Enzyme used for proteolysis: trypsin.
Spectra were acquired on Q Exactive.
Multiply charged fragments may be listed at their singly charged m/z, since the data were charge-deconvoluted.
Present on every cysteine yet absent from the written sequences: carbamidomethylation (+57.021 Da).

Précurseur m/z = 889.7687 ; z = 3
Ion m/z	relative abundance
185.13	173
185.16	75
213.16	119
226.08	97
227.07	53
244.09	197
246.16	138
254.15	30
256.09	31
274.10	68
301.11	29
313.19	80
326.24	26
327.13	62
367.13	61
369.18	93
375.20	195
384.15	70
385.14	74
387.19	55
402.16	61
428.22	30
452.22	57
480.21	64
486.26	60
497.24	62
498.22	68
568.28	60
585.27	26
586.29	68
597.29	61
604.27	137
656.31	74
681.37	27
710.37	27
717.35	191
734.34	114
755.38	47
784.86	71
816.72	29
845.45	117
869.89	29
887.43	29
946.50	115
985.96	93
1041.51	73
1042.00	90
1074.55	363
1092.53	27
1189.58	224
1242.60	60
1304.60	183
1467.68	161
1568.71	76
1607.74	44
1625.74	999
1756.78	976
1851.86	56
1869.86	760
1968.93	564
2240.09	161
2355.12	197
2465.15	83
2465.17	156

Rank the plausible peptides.
AIQDGTIVLMGTYDDGATKLNDEAR
Assignment confidence: 99%

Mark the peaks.
185.13	b2
185.16	int(IV-CO)
213.16	int(IV)
244.09	int(QD)
246.16	y2
256.09	int(DGT-H2O)
274.10	int(DGT)
301.11	int(QDG)
313.19	b3
326.24	int(IVL)
375.20	y3
387.19	int(DGTI)
402.16	int(QDGT)
428.22	b4
568.28	b6-H2O
586.29	b6
604.27	y5
681.37	b7-H2O
717.35	y6
734.34	y13++
784.86	y14++
845.45	y7
869.89	y16-H2O++
946.50	y8
1041.51	y19++
1074.55	y10
1189.58	y11
1304.60	y12
1467.68	y13
1568.71	y14
1607.74	y15-H2O
1625.74	y15
1756.78	y16
1851.86	y17-H2O
1869.86	y17
1968.93	y18
2240.09	y21
2355.12	y22
2465.15	y23-H2O

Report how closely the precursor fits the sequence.
Since the calculated m/z is 889.7692, the error works out to -0.6 ppm.